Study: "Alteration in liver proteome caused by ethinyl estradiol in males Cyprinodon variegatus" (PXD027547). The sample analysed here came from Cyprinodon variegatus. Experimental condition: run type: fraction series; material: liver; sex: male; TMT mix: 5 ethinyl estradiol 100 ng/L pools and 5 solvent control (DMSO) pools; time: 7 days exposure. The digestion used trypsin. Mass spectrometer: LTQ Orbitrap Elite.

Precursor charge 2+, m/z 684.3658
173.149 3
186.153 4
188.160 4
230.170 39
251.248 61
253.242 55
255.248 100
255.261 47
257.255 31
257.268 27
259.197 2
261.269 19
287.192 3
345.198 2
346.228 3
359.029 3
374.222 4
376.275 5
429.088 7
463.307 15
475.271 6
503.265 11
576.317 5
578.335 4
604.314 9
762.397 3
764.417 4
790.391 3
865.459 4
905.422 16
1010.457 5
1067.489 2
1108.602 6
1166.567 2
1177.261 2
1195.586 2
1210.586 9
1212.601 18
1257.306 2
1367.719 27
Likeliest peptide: [+229.1629]-GSETWDSK[+229.1629]
Confidence: firm
PTMs: a TMT 6/10/11-plex tag on the N-terminus and a TMT 6/10/11-plex tag on K8
Precursor error: +2.6 ppm
Bond coverage: 7 of 7
Protein match: Dipeptidyl peptidase 3 (A0A3Q2E713)
Protein's organism: Cyprinodon variegatus
Identified fragments:
  376.275 y1
  463.307 y2
  578.335 y3
  764.417 y4
  865.459 y5
  287.192 b1
  374.222 b2
  503.265 b3
  604.314 b4
  790.391 b5
  905.422 b6
  259.197 a1
  346.228 a2
  475.271 a3
  576.317 a4
  762.397 a5
  1367.719 prec
  230.170 tag ion